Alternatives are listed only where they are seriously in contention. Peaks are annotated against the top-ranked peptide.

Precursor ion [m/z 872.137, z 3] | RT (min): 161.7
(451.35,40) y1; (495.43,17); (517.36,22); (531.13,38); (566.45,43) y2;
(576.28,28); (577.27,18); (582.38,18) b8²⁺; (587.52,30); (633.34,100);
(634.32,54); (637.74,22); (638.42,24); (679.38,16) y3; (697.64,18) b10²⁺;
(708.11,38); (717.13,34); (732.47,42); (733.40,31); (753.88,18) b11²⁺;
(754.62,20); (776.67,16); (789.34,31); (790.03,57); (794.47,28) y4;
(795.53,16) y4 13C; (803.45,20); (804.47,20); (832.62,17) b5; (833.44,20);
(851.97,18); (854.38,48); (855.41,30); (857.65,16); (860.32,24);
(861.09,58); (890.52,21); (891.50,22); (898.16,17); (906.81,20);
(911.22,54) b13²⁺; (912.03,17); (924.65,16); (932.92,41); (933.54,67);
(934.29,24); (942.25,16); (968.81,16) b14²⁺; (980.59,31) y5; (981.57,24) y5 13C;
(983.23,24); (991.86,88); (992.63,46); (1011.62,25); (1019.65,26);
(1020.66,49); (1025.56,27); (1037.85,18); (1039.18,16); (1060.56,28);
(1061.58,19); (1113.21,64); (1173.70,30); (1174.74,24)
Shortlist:
1) (tmtpro)-VSVLESMIDDLQWDIDK(tmtpro)	fairly confident
Mods: a TMTpro tag on the N-terminus and a TMTpro tag on K17; Bonds covered: 9 of 16; Protein: E3 ubiquitin-protein ligase BRE1A (RNF20, Q5VTR2); Species: Homo sapiens

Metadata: Sample origin: Homo sapiens. Conditions of this sample: strain: HEK293T; material: cultured cells; extract: AHA-labelled newly synthesized proteins, streptavidin enrichment. Cleavage enzyme: trypsin. Setup: Orbitrap Fusion Lumos, CID. Fragment m/z values are accurate only to about 0.5.